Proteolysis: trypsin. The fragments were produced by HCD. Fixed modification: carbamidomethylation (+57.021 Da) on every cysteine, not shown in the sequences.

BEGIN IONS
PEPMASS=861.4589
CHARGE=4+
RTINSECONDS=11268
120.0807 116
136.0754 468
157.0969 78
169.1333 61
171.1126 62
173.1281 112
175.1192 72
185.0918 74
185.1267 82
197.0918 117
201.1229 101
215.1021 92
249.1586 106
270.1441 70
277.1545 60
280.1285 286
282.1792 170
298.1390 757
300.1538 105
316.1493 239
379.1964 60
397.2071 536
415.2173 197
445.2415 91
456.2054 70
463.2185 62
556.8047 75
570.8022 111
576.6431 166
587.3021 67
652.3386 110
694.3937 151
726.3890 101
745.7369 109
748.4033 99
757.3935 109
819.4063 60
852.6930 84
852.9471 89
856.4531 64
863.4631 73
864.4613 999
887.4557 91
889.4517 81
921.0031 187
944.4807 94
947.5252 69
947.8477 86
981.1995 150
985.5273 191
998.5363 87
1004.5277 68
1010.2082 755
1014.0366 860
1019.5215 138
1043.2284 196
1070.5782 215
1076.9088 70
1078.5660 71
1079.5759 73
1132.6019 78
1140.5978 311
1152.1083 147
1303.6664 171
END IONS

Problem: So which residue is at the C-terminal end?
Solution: R (arginine).

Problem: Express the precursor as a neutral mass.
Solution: It comes to 3441.806 Da, via (m/z − 1.00728) × 4.

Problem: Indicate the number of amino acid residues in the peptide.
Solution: 30 amino acid residues.

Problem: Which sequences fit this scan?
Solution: {"[Acetyl]-ATTVSTQRGPVYIGELPQDFLRITPTQQQR": 0.99}

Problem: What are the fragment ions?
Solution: y1 175.1192; y6 757.3935; y6++ 379.1964; y11++ 694.3937; y14++ 864.4613; y14+++ 576.6431; y15++ 921.0031; y16++ 985.5273; y17++ 1014.0366; y18++ 1070.5782; y19++ 1152.1083; y25+++ 981.1995; y26+++ 1010.2082; y27+++ 1043.2284; y28+++ 1076.9088; b2 215.1021; b3 316.1493; b4 415.2173; b8 887.4557; b9 944.4807; b11 1140.5978; b11++ 570.8022; b12 1303.6664; b12++ 652.3386; b2-H2O 197.0918; b3-H2O 298.1390; b4-H2O 397.2071; b19-H2O++ 1019.5215; internal IG 171.1126; internal TV-CO 173.1281; internal TV 201.1229; internal YI-CO 249.1586; internal YI 277.1545; internal IGE 300.1538; internal YIGE 463.2185; immonium F 120.0807; immonium Y 136.0754